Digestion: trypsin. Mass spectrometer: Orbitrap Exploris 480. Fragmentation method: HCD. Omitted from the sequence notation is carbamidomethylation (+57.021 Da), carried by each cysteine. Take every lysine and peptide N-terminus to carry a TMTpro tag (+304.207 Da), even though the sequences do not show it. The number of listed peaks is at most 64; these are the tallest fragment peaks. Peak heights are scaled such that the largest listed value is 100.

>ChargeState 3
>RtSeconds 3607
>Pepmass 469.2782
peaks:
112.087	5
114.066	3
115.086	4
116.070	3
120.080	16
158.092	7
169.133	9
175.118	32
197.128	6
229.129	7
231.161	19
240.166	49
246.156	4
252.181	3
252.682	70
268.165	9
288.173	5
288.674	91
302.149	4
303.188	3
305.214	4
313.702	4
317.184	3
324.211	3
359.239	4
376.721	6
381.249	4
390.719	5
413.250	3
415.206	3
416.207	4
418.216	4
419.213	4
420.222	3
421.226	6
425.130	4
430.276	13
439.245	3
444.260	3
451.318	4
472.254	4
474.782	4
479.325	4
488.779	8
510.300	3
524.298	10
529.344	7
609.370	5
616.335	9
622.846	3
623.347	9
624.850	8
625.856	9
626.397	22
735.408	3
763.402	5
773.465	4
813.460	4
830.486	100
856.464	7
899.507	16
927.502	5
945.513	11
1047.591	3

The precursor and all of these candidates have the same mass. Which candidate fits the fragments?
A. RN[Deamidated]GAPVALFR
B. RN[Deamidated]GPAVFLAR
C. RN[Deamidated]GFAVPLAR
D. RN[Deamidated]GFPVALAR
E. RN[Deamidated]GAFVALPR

D
Matched b and y ions: 8 for A, 12 for B, 14 for C, 18 for D and 7 for E.

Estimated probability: 0.99
What each peak is:
* 175.118 = y1 +R
* 246.156 = y2 +A
* 359.239 = y3 +L
* 430.276 = y4 +A
* 529.344 = y5 +V
* 626.397 = y6 +P
* 313.702 = y6++
* 773.465 = y7 +F
* 830.486 = y8 +G
* 945.513 = y9 +N[Deamidated]
* 231.161 = b1++ +R
* 288.674 = b2++ +N[Deamidated]
* 317.184 = b3++ +G
* 390.719 = b4++ +F
* 439.245 = b5++ +P
* 488.779 = b6++ +V
* 1047.591 = b7 +A
* 524.298 = b7++
* 158.092 = y1-NH3
* 229.129 = y2-NH3
* 413.250 = y4-NH3
* 609.370 = y6-NH3
* 813.460 = y8-NH3
* 616.335 = b3-NH3
* 763.402 = b4-NH3
* 169.133 = int. PV-CO
* 197.128 = int. PV
* 268.165 = int. PVA
* 302.149 = int. GFP
* 381.249 = int. PVAL
* 112.087 = Imm-R-NH3
* 120.080 = Imm-F
* 305.214 = intact tag